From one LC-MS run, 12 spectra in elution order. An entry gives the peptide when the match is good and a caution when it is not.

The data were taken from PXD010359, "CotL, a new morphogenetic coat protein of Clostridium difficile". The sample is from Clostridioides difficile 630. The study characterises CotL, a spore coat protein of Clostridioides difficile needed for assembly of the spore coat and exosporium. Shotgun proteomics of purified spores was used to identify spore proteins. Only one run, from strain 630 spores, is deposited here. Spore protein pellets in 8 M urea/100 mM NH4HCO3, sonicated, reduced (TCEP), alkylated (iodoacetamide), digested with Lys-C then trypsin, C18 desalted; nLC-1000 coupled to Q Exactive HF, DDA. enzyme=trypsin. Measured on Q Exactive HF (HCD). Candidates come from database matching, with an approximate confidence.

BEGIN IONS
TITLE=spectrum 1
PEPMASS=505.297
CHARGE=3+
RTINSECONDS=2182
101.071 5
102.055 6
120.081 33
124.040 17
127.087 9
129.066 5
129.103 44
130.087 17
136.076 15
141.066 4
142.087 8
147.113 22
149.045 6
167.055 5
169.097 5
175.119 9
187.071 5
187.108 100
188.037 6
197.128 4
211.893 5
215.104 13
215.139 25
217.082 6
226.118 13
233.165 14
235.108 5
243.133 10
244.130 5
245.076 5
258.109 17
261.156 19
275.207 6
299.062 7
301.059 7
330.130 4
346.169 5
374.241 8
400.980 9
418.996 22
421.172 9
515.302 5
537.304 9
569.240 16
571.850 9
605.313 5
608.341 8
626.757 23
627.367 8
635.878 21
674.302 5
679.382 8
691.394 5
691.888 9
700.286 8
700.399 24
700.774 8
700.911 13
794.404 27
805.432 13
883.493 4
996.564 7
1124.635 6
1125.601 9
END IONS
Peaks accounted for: y(1) at 147.11 | y(2) at 275.21 | y(8)^2+ at 515.30 | y(9)^2+ at 571.85 | y(10)^2+ at 635.88 | y(11)^2+ at 700.40 | b(2) at 243.13 | b(9) at 1124.64 | y(1)-H2O at 129.10 | y(1)-NH3 at 130.09 | y(10)-NH3^2+ at 627.37 | y(11)-H2O^2+ at 691.39 | y(11)-NH3^2+ at 691.89 | a(2) at 215.14 | imm(Q) at 101.07 | imm(E) at 102.06
Plausible peptides:
#1 IEQIIREELNKK selected as M+1 (very high)

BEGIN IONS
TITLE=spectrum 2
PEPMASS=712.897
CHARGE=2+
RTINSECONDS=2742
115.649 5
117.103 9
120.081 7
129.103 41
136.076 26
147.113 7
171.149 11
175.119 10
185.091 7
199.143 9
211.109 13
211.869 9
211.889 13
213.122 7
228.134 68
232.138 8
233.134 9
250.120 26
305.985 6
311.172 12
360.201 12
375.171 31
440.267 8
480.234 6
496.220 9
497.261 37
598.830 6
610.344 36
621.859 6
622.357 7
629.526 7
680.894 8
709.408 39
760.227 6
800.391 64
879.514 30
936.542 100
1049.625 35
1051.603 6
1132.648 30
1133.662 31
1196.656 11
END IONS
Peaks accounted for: y(1) at 175.12 | y(2) at 232.14 | y(3) at 360.20 | y(4) at 497.26 | y(5) at 610.34 | y(6) at 709.41 | y(8) at 879.51 | y(8)^2+ at 440.27 | y(9) at 936.54 | y(10) at 1049.63 | y(11) at 1196.66 | y(11)^2+ at 598.83 | b(2) at 228.13 | b(3) at 375.17 | y(4)-NH3 at 480.23 | b(2)-NH3 at 211.11 | b(3)-CH4SO at 311.17
Plausible peptides:
#1 VQM[Oxidation]IGGIVLHQGR selected as M+1 (very high)

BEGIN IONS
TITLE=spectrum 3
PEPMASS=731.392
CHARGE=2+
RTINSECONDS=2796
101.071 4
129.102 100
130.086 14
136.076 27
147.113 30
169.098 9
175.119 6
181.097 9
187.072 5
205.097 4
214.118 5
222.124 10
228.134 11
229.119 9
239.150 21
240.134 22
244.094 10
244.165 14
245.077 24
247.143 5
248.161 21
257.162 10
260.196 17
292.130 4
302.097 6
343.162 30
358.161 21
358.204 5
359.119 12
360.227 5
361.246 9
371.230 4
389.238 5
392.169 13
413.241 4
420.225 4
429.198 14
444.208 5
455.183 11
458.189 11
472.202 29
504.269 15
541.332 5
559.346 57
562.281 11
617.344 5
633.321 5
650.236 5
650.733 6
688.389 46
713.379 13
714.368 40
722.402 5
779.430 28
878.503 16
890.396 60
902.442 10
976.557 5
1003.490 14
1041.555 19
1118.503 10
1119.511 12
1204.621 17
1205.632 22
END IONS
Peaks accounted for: y(1) at 147.11 | y(2) at 248.16 | y(3) at 361.25 | y(5) at 559.35 | y(6) at 722.40 | y(7) at 779.43 | y(8) at 878.50 | y(9) at 1041.56 | y(10) at 1204.62 | b(2) at 257.16 | b(3) at 420.23 | b(7) at 902.44 | y(1)-H2O at 129.10 | y(1)-NH3 at 130.09 | y(5)-H2O at 541.33 | b(2)-H2O at 239.15 | b(2)-NH3 at 240.13 | PTLT internal at 413.24 | imm(Q) at 101.07 | imm(Y) at 136.08 | y(10) 13C at 1205.63
Plausible peptides:
#1 KQYYVGYPTLTK selected as M+1 (very high)

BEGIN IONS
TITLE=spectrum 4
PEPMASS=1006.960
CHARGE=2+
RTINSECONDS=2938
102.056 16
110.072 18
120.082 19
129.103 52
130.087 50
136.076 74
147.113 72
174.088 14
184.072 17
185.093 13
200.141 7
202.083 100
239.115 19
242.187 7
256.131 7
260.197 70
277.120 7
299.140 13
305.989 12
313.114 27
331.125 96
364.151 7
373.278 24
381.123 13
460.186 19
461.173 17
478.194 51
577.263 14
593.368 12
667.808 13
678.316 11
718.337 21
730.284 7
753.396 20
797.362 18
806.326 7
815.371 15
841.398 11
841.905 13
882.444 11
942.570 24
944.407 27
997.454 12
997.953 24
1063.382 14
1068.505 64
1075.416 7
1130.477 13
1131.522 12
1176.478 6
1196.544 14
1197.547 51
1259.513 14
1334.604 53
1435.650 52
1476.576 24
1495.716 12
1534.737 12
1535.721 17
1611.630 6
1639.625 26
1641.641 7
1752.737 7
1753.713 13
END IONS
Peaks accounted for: y(1) at 147.11 | y(2) at 260.20 | y(3) at 373.28 | y(5) at 593.37 | y(6) at 753.40 | y(7) at 882.44 | y(9) at 1068.51 | y(10) at 1197.55 | y(11) at 1334.60 | y(11)^2+ at 667.81 | y(12) at 1435.65 | y(12)^2+ at 718.34 | y(13) at 1534.74 | y(14)^2+ at 841.40 | b(2) at 202.08 | b(3) at 331.13 | b(4) at 478.19 | b(5) at 577.26 | b(6) at 678.32 | b(7) at 815.37 | b(8) at 944.41 | b(10) at 1130.48 | b(11) at 1259.51 | b(13) at 1476.58 | b(14) at 1639.63 | b(15) at 1752.74 | y(1)-H2O at 129.10 | y(1)-NH3 at 130.09 | y(2)-H2O at 242.19 | b(2)-H2O at 184.07 | b(3)-H2O at 313.11 | b(4)-H2O at 460.19 | b(4)-NH3 at 461.17 | b(7)-H2O at 797.36 | b(13)-NH3^2+ at 730.28 | a(2) at 174.09 | precursor-H2O^2+ at 997.45 | precursor-NH3^2+ at 997.95 | TH internal at 239.12 | EF internal at 277.12 | SEF internal at 364.15 | C[Carbamidomethyl]GY internal at 381.12 | imm(E) at 102.06 | imm(H) at 110.07 | imm(F) at 120.08 | imm(Y) at 136.08 | y(14)^2+ 13C at 841.91
Plausible peptides:
#1 NSEFVTHEGEEC[Carbamidomethyl]GYIIK selected as M+1 (very high)

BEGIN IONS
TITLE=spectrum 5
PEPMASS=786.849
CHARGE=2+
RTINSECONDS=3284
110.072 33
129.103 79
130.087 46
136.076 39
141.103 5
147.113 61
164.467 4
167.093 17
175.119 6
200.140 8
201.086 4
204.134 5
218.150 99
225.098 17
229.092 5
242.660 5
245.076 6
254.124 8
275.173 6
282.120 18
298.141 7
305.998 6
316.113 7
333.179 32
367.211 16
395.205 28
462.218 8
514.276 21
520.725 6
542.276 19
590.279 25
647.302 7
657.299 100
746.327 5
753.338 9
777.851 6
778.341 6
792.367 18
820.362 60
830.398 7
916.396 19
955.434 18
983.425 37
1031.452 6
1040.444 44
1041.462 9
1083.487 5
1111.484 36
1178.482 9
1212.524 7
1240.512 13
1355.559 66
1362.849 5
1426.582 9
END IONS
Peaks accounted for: y(1) at 147.11 | y(2) at 218.15 | y(3) at 333.18 | y(4) at 462.22 | y(6) at 590.28 | y(7) at 753.34 | y(8) at 916.40 | y(10) at 1178.48 | b(2) at 282.12 | b(3) at 395.21 | b(4) at 542.28 | b(5) at 657.30 | b(6) at 820.36 | b(7) at 983.43 | b(8) at 1040.44 | b(8)^2+ at 520.73 | b(9) at 1111.48 | b(10) at 1240.51 | b(11) at 1355.56 | b(12) at 1426.58 | y(1)-H2O at 129.10 | y(1)-NH3 at 130.09 | y(2)-H2O at 200.14 | a(1) at 167.09 | a(2) at 254.12 | a(3) at 367.21 | a(4) at 514.28 | a(6) at 792.37 | a(7) at 955.43 | a(9) at 1083.49 | a(10) at 1212.52 | precursor-H2O^2+ at 777.85 | precursor-NH3^2+ at 778.34 | AE internal at 201.09 | ED internal at 245.08 | AED internal at 316.11 | imm(H) at 110.07 | imm(Y) at 136.08
Plausible peptides:
#1 H[Carbamidomethyl]SLFDYYGAEDAK (low)
#2 [Carbamidomethyl]-HSLFDYYGAEDAK (very low)
The peaks do not settle the modification site.

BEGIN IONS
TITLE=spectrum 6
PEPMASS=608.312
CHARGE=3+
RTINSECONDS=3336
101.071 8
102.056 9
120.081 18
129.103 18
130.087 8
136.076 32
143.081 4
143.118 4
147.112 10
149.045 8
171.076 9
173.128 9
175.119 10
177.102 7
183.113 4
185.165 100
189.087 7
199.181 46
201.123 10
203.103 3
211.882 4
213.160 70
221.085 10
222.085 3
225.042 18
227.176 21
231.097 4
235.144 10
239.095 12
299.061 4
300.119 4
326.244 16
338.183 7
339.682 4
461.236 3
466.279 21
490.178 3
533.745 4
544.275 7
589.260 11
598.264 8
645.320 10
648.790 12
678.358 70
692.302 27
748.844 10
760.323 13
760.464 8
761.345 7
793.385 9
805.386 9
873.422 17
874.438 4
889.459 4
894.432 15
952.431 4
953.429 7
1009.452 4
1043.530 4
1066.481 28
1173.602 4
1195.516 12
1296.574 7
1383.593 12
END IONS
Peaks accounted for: y(1) at 175.12 | y(2) at 338.18 | y(3) at 466.28 | y(5) at 678.36 | y(5)^2+ at 339.68 | y(6) at 793.39 | y(7) at 894.43 | y(8) at 1009.45 | y(9) at 1066.48 | y(9)^2+ at 533.75 | y(10) at 1195.52 | y(10)^2+ at 598.26 | y(11) at 1296.57 | y(11)^2+ at 648.79 | y(12) at 1383.59 | y(12)^2+ at 692.30 | y(13)^2+ at 748.84 | y(14)^2+ at 805.39 | b(2) at 213.16 | b(3) at 326.24 | y(10)-H2O^2+ at 589.26 | a(2) at 185.17 | ST-H2O internal at 171.08 | IS-CO internal at 173.13 | IS-H2O internal at 183.11 | ST internal at 189.09 | LL-CO internal at 199.18 | IS internal at 201.12 | TE-CO internal at 203.10 | LL internal at 227.18 | TE internal at 231.10 | imm(E) at 102.06 | imm(Y) at 136.08
Plausible peptides:
#1 VLLISTEGDTDPDKYR selected as M+1 (very high)

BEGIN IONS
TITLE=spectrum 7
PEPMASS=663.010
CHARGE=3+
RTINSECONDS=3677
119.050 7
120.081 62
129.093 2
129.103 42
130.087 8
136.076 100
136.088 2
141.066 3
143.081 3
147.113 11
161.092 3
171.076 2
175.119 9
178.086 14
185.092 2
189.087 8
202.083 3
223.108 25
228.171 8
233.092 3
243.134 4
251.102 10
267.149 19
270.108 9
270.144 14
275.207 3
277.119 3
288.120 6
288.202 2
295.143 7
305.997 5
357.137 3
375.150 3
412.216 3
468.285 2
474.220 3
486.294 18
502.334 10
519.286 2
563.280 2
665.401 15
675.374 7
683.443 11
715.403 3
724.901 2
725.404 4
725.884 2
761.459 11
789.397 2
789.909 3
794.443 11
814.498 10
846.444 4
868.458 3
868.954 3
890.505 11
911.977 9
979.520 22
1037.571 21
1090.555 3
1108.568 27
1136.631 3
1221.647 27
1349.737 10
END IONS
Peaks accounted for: y(1) at 175.12 | y(2) at 288.20 | y(4) at 502.33 | y(5) at 665.40 | y(6) at 794.44 | y(8) at 979.52 | y(9) at 1108.57 | y(10) at 1221.65 | y(11) at 1349.74 | y(11)^2+ at 675.37 | y(12)^2+ at 724.90 | y(15)^2+ at 868.46 | y(16)^2+ at 911.98 | b(2) at 251.10 | y(9)-H2O at 1090.56 | b(2)-H2O at 233.09 | a(2) at 223.11 | VK internal at 228.17 | IE internal at 243.13 | GTE-H2O internal at 270.11 | GTE internal at 288.12 | SGTE internal at 375.15 | imm(Y) at 136.08 | y(12)^2+ 13C at 725.40 | y(15)^2+ 13C at 868.95
Plausible peptides:
#1 YSGTEVKIEGQEYTILR selected as M+1 (very high)

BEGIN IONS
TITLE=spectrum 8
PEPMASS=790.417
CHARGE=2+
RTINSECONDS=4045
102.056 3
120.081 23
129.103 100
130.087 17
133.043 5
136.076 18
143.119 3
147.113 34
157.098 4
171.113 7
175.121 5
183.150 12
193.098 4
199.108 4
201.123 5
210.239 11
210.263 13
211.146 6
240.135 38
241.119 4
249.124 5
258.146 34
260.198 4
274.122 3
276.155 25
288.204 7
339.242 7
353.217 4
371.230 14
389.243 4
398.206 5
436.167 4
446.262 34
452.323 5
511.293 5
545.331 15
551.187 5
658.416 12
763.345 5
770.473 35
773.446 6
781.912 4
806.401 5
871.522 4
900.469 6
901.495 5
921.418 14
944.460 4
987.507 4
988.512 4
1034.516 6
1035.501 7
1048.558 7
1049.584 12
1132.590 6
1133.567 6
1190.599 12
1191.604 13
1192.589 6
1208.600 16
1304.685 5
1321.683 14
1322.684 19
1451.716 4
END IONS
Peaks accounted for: y(1) at 147.11 | y(2) at 276.16 | y(3) at 389.24 | y(4) at 446.26 | y(5) at 545.33 | y(6) at 658.42 | y(7) at 773.45 | y(8) at 901.50 | y(9) at 1048.56 | y(10) at 1208.60 | y(11) at 1321.68 | b(2) at 258.15 | b(3) at 371.23 | b(7) at 921.42 | b(9) at 1133.57 | b(10) at 1190.60 | y(1)-H2O at 129.10 | y(1)-NH3 at 130.09 | b(2)-H2O at 240.14 | b(2)-NH3 at 241.12 | b(3)-H2O at 353.22 | GI-CO internal at 143.12 | VG internal at 157.10 | GI internal at 171.11 | IC[Carbamidomethyl] internal at 274.12 | C[Carbamidomethyl]FQ internal at 436.17 | imm(E) at 102.06 | imm(F) at 120.08 | imm(C(cam)) at 133.04 | b(10) 13C at 1191.60 | y(11) 13C at 1322.68
Plausible peptides:
#1 KEIC[Carbamidomethyl]FQDIVGIEK selected as M+1 (very high)

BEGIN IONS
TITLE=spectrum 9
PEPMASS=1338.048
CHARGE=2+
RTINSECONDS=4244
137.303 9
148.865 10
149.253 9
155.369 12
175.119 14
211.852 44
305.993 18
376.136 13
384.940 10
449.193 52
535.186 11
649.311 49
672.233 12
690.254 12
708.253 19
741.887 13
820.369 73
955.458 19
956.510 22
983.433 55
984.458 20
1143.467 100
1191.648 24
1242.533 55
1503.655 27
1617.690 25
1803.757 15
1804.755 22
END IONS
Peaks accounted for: y(1) at 175.12 | y(3) at 449.19 | y(5) at 649.31 | y(7) at 820.37 | y(8) at 983.43 | y(9) at 1143.47 | y(10) at 1242.53 | y(13) at 1503.66 | y(14) at 1617.69 | y(15) at 1803.76 | b(8) at 708.25 | b(8)-H2O at 690.25 | y(15) 13C at 1804.76
Plausible peptides:
#1 GSTSSC[Carbamidomethyl]GAYWNGGFVC[Carbamidomethyl]YGNSIC[Carbamidomethyl]NR selected as M+1 (high)

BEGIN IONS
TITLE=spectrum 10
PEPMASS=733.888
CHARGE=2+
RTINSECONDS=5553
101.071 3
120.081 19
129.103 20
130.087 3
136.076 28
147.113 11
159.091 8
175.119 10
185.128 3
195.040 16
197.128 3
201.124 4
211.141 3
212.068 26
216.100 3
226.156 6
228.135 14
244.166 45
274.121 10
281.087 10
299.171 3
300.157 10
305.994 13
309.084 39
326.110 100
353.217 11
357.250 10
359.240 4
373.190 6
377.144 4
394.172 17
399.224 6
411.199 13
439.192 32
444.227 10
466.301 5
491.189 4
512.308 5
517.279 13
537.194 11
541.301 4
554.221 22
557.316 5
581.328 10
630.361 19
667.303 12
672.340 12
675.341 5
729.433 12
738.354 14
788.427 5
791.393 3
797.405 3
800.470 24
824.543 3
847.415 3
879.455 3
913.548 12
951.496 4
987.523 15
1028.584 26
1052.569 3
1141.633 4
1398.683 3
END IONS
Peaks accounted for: y(1) at 147.11 | y(2) at 244.17 | y(3) at 357.25 | y(4) at 517.28 | y(5) at 630.36 | y(6) at 729.43 | y(7) at 800.47 | y(8) at 913.55 | y(9) at 1028.58 | b(2) at 212.07 | b(3) at 326.11 | b(4) at 439.19 | b(5) at 554.22 | b(6) at 667.30 | y(1)-H2O at 129.10 | y(1)-NH3 at 130.09 | y(2)-H2O at 226.16 | b(2)-NH3 at 195.04 | b(3)-NH3 at 309.08 | b(5)-NH3 at 537.19 | a(4) at 411.20 | IA internal at 185.13 | NI internal at 228.14 | LC[Carbamidomethyl] internal at 274.12 | DIA internal at 300.16 | VLC[Carbamidomethyl] internal at 373.19 | DIAV internal at 399.22 | AVLC[Carbamidomethyl] internal at 444.23
Plausible peptides:
#1 N[Ammonia-loss]NNIDIAVLC[Carbamidomethyl]IPK (very low)
#2 NN[Ammonia-loss]NIDIAVLC[Carbamidomethyl]IPK (very low)
The peaks do not settle the modification site.

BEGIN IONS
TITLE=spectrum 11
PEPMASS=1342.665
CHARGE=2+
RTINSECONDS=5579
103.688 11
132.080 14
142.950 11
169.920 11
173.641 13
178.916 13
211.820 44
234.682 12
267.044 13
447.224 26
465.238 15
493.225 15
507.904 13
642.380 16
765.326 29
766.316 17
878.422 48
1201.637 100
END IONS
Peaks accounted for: y(5) at 447.22 | y(8) at 765.33 | y(9) at 878.42 | y(12) at 1201.64 | b(4) at 465.24
Plausible peptides:
#1 ITYSIEYAAEN[Deamidated]NLPIIIC[Carbamidomethyl]SASGGAR (very low)
#2 ITYSIEYAAENN[Deamidated]LPIIIC[Carbamidomethyl]SASGGAR (very low)

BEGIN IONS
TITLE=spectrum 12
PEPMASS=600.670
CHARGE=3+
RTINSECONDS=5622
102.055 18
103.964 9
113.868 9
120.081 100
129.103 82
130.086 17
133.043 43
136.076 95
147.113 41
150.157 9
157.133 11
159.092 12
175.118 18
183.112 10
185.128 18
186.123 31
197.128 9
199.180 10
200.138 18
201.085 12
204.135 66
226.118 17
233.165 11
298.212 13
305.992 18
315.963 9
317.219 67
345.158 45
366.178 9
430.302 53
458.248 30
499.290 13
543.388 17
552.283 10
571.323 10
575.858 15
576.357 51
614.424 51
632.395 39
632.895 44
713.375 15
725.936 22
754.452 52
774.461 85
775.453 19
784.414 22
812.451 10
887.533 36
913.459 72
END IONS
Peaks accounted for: y(1) at 147.11 | y(2) at 204.14 | y(3) at 317.22 | y(4) at 430.30 | y(5) at 543.39 | y(6) at 614.42 | y(7) at 774.46 | y(8) at 887.53 | b(2) at 185.13 | b(4) at 499.29 | b(6) at 713.38 | b(7) at 784.41 | b(8) at 913.46 | y(1)-H2O at 129.10 | y(1)-NH3 at 130.09 | y(2)-H2O at 186.12 | a(2) at 157.13 | AIL internal at 298.21 | LC[Carbamidomethyl]A internal at 345.16 | imm(E) at 102.06 | imm(C(cam)) at 133.04
Plausible peptides:
#1 LAK[Carbamidomethyl]EVDAELC[Carbamidomethyl]AILLGK (low)
#2 LAKE[Carbamidomethyl]VDAELC[Carbamidomethyl]AILLGK (very low)
#3 [Carbamidomethyl]-LAKEVDAELC[Carbamidomethyl]AILLGK (very low)
The peaks do not settle the modification site.